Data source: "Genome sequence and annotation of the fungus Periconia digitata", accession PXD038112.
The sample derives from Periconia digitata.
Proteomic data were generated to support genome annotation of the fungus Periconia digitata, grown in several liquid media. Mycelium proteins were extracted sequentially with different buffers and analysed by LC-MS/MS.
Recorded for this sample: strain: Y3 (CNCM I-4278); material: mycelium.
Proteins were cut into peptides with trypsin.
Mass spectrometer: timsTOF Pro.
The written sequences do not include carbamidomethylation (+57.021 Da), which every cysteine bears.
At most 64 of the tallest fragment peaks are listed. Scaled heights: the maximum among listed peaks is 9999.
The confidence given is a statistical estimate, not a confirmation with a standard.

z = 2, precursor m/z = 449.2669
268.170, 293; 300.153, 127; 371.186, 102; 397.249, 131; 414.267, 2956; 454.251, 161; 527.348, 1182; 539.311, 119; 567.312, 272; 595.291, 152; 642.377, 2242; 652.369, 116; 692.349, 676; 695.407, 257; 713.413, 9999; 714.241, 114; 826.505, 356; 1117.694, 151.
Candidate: ALADIPGLK
ID confidence: almost certain
Modifications: none
Theoretical neutral mass: 896.5331 Da
Cleavages seen: 5 of 8
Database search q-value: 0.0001
Organism: Periconia digitata
Measured neutral mass: 896.519 Da
Ions assigned: 300.15 = internal-LAD, 371.19 = b4, 397.25 = y4-NH3, 414.27 = y4, 527.35 = y5, 642.38 = y6, 695.41 = y7-H2O, 713.41 = y7, 826.51 = y8